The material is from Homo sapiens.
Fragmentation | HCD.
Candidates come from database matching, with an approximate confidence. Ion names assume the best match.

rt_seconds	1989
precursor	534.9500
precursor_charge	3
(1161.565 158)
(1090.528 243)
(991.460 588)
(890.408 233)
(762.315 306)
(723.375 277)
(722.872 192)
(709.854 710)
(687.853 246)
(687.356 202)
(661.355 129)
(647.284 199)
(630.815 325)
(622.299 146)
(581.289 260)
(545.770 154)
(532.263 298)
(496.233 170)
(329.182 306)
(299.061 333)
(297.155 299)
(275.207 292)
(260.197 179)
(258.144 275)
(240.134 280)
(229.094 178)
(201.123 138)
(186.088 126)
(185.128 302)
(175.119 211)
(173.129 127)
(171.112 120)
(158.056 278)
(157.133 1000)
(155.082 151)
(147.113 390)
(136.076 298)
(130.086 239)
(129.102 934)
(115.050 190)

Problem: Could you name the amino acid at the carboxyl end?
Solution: R (arginine).

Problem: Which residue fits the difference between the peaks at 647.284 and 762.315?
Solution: Observed difference: 115.031. Matching residue: asparagine (N) with deamidation. Residue mass: 115.027.

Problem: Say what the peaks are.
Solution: 136.076 is Imm-Y, 157.133 is a2, 171.112 is LG internal, 173.129 is SL-CO internal, 175.119 is y1, 185.128 is b2, 201.123 is SL internal, 240.134 is LGS-H2O internal, 258.144 is LGS internal, 329.182 is b4, 496.233 is y8++, 532.263 is y4, 545.770 is y9++, 581.289 is y10++, 647.284 is y5, 709.854 is y13++, 762.315 is y6, 890.408 is y7, 991.460 is y8, 1090.528 is y9, 1161.565 is y10

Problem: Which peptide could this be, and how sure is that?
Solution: ALGSLAVTKN(deam)DGHYR
Confidence: highly likely, 90%